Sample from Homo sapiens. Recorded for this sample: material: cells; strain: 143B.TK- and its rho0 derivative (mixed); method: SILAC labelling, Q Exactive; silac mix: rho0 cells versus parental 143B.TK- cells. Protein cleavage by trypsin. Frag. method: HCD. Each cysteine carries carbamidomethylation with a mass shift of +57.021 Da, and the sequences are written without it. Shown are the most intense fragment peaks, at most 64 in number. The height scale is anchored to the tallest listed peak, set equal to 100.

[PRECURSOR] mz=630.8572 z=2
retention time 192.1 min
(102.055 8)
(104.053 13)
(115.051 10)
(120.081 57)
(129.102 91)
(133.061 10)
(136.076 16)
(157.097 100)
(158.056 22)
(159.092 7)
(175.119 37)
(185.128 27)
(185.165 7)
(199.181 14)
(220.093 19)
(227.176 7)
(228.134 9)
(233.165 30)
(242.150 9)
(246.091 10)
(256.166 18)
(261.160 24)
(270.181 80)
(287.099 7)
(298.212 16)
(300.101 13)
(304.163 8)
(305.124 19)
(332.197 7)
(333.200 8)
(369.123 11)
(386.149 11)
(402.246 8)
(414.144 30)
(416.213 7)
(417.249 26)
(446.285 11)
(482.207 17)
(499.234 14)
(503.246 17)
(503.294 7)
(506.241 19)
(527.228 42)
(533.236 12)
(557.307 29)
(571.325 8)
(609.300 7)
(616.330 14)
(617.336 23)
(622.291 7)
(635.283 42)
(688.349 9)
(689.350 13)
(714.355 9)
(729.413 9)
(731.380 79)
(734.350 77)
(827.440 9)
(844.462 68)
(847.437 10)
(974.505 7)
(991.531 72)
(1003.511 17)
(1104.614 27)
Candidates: {"[+43.0058]-IIFLNNTGGLR": "very strong"}
PTMs: carbamylation on the N-terminus
Matched intensity: 52%
Measured neutral mass: 1259.700 Da
Stretches of unproven order: G8-L10
Peak assignments:
ion	m/z
y1	175.119
y4	402.246
y5	503.294
y6	617.336
y7	731.380
y8	844.462
y9	991.531
y10	1104.614
b1	157.097
b2	270.181
b3	417.249
y7-NH3	714.355
y8-NH3	827.440
y9-NH3	974.505
a1	129.102
internal GG	115.051
internal LN	228.134
internal IF-CO	233.165
internal IF	261.160
imm. F	120.081